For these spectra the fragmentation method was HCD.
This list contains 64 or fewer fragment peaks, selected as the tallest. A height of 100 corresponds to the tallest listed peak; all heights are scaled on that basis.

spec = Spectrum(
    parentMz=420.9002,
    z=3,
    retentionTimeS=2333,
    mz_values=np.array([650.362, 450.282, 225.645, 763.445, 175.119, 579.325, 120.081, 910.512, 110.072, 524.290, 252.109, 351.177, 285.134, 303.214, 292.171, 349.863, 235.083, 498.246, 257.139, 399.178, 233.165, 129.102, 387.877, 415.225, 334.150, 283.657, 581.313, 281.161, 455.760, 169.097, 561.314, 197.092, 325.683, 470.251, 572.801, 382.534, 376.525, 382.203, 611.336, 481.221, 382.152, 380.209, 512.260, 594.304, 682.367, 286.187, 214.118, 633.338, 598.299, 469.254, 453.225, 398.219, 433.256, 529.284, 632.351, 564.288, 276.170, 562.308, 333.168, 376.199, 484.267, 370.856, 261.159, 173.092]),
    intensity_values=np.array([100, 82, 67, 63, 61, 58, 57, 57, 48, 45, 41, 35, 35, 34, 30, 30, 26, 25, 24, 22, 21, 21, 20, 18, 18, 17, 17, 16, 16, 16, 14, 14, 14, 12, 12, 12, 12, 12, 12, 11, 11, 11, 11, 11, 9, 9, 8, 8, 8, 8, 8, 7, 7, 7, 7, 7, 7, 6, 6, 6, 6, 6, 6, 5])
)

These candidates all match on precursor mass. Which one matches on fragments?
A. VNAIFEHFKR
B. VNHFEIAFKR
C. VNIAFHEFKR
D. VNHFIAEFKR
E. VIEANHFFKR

Option: D; peptide: VNHFIAEFKR.

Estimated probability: 99%
Peak identities: 110.072 is imm H, 120.081 is imm F, 175.119 is y1, 197.092 is b2-NH3, 214.118 is b2, 225.645 is y3^2, 233.165 is internal-FI-CO, 252.109 is internal-NH, 257.139 is internal-HF-CO, 261.159 is internal-FI, 276.170 is internal-FK, 281.161 is y4-H2O^2, 285.134 is internal-HF, 286.187 is y2-NH3, 303.214 is y2, 325.683 is y5^2, 333.168 is b3-H2O, 334.150 is b3-NH3, 349.863 is y8^3, 351.177 is b3, 387.877 is y9^3, 398.219 is internal-HFI, 399.178 is internal-NHF, 415.225 is prec-NH3^3, 433.256 is y3-NH3, 450.282 is y3, 455.760 is y7^2, 469.254 is internal-HFIA, 470.251 is a4, 481.221 is b4-NH3, 498.246 is b4, 512.260 is internal-NHFI, 524.290 is y8^2, 561.314 is y4-H2O, 572.801 is y9-NH3^2, 579.325 is y4, 581.313 is y9^2, 594.304 is b5-NH3, 611.336 is b5, 632.351 is y5-H2O, 633.338 is y5-NH3, 650.362 is y5, 682.367 is b6, 763.445 is y6, 910.512 is y7